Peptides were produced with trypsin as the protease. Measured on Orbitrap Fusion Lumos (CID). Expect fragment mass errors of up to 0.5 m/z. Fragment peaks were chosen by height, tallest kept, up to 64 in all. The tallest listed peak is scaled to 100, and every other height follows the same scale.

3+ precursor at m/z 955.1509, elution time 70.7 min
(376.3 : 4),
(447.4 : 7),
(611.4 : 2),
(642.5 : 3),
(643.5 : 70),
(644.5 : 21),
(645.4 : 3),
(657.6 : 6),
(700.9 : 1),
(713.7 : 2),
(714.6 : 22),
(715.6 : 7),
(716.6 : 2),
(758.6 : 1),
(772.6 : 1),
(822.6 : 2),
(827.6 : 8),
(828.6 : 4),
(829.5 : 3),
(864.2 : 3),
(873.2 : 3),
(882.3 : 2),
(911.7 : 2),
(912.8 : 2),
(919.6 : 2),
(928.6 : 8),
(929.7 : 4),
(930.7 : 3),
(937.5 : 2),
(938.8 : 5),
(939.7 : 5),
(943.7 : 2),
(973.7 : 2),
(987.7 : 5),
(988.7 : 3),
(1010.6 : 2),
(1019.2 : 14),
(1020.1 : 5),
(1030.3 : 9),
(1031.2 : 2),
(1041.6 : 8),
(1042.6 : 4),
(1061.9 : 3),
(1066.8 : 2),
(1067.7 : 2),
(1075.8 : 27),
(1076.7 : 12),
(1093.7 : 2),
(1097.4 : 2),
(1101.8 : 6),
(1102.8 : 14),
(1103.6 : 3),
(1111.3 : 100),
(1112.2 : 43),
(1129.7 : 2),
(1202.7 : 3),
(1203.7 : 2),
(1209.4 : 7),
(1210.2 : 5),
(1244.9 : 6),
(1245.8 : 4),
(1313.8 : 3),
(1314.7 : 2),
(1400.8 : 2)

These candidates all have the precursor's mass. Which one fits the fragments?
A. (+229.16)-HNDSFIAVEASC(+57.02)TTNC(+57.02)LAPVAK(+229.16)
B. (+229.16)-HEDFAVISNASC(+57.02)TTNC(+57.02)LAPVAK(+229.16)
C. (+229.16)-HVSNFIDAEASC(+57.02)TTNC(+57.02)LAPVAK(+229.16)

(B)
For the b and y ions, the match counts are 20 for A, 25 for B and 21 for C.

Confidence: secure, 99%
Matched peaks: {"y1": 376.3, "y2": 447.4, "b3": 611.4, "y4": 643.5, "y4 M+1": 644.5, "b10(2+)": 657.6, "y5": 714.6, "y5 M+1": 715.6, "y6": 827.6, "y6 M+1": 828.6, "b5": 829.5, "b6": 928.6, "b6 M+1": 929.7, "y7": 987.7, "y7 M+1": 988.7, "b16(2+)": 1019.2, "b7": 1041.6, "b7 M+1": 1042.6, "b17(2+)": 1075.8, "y8": 1101.8, "b18-NH3(2+)": 1102.8, "b18(2+)": 1111.3, "y9": 1202.7, "y9 M+1": 1203.7, "b20(2+)": 1209.4, "b21(2+)": 1244.9, "b10": 1313.8, "b10 M+1": 1314.7, "b11": 1400.8}